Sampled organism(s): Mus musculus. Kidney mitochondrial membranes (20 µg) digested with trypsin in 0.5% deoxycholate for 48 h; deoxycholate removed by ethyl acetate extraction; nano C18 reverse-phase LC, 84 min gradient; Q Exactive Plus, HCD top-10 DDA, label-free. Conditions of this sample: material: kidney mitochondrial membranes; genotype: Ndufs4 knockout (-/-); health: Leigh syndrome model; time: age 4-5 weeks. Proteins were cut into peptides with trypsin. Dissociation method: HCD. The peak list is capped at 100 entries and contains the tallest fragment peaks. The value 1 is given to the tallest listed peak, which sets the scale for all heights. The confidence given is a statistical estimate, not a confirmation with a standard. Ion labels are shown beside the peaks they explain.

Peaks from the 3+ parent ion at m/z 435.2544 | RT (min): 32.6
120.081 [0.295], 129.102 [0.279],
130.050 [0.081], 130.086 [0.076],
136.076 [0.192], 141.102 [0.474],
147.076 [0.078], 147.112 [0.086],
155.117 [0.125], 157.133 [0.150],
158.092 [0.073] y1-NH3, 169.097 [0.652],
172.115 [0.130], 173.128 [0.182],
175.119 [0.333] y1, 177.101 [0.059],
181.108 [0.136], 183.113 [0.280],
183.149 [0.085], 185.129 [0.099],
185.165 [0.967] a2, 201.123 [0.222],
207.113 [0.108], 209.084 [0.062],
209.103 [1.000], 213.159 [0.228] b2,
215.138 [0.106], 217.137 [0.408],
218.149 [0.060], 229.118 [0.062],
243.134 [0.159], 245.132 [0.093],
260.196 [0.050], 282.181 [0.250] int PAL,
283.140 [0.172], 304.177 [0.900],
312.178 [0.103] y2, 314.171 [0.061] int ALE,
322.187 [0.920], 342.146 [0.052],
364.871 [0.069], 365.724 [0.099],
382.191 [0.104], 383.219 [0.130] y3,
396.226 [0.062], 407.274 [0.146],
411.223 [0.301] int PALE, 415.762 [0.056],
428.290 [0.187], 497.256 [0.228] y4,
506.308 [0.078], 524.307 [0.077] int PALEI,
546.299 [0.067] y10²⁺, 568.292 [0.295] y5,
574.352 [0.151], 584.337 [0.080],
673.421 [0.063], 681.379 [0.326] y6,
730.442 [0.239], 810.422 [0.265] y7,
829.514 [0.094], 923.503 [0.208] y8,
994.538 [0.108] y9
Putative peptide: IVPALEIANAHR
Assignment confidence: high, 99%
Mods: none
Chemical formula: C58H98N18O16
Calculated mass: 1302.7408 Da
Error: +0.4 ppm
Intensity explained: 30%
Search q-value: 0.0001
Protein's organism: Mus musculus
Measured neutral mass: 1302.741 Da